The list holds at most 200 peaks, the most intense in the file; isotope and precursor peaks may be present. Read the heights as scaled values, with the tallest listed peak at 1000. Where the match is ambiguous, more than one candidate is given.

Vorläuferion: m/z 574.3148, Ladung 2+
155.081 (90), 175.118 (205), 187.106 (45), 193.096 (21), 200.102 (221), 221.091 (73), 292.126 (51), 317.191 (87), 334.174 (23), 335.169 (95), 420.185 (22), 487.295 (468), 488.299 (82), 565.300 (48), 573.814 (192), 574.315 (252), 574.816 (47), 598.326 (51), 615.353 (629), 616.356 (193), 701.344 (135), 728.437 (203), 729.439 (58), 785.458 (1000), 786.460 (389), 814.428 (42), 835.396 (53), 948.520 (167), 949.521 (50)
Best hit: AGAYGIQGLAAR - confident
Theoretical neutral mass: 1146.6146 Da | Precursor error: +0.4 ppm | Bond coverage: 7 of 11 | Residues the ladder does not order: A1-A3, G8-L9
Fragment matches:
- 175.118: y1
- 317.191: y3
- 487.295: y5
- 615.353: y6
- 728.437: y7
- 785.458: y8
- 948.520: y9
- 200.102: b3
- 420.185: b5
- 598.326: y6-17
- 565.300: prec-18^2
- 193.096: internal YG-28
- 221.091: internal YG
- 292.126: internal GAY
- 334.174: internal YGI
- 488.299: y5 iso1
- 616.356: y6 iso1
- 729.439: y7 iso1
- 786.460: y8 iso1
- 949.521: y9 iso1

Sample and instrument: Protein cleavage by trypsin. MS instrument: Q Exactive.